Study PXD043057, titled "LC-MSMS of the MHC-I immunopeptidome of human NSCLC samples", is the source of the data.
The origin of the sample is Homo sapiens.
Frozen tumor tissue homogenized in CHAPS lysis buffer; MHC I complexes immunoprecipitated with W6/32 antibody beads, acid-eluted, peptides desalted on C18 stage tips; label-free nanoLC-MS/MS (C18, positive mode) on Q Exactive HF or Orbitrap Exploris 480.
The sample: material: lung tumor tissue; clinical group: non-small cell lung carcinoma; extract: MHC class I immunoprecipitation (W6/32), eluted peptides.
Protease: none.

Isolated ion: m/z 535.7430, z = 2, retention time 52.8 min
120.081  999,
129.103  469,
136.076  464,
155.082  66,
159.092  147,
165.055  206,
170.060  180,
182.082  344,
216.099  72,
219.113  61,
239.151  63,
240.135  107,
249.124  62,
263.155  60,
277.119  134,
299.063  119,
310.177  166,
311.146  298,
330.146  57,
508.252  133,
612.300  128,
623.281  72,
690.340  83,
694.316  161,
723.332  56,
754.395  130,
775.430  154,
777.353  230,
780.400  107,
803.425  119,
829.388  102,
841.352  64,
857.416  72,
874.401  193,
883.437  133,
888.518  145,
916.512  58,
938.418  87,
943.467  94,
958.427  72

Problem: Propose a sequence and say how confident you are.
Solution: {"(-17.03)-QAFESSQKY": "very strong, 99%"}

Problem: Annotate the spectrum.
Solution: 120.081 is imm F | 136.076 is imm Y | 155.082 is a2+ | 182.082 is y1+ | 310.177 is y2+ | 330.146 is b3+ | 612.300 is y5+ | 723.332 is y6-H2O+

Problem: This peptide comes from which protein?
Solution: Protein yippee-like 3 (YPEL3, P61236), residues 92 to 100.

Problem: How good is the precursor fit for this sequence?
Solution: The expected m/z is 535.7431, making the error -0.2 ppm.